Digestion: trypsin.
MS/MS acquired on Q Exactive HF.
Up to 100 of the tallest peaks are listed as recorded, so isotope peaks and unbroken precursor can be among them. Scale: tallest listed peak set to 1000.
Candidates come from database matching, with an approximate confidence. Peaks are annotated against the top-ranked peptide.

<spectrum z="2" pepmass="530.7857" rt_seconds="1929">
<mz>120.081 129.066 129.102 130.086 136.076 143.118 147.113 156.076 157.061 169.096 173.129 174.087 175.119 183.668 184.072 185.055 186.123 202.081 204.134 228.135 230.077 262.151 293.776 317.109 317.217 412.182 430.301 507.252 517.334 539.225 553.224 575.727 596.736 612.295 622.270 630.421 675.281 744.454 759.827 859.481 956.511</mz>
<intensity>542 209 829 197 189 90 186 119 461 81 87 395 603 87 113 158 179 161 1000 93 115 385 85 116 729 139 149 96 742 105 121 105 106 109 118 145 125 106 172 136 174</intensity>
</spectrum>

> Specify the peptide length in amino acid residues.
Its length is 10 residues.

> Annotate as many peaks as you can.
129.102 y1-H2O, 130.086 y1-NH3, 147.113 y1, 174.087 a2, 184.072 b2-H2O, 185.055 b2-NH3, 186.123 y2-H2O, 202.081 b2, 204.134 y2, 228.135 NI internal, 230.077 DN internal, 317.109 b3, 317.217 y3, 430.301 y4, 517.334 y5, 630.421 y6, 744.454 y7, 859.481 y8

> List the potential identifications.
NSDNISLLGK, confident

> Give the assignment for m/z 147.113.
Identity of m/z 147.113: y1 - the last residue (K), charge 1+.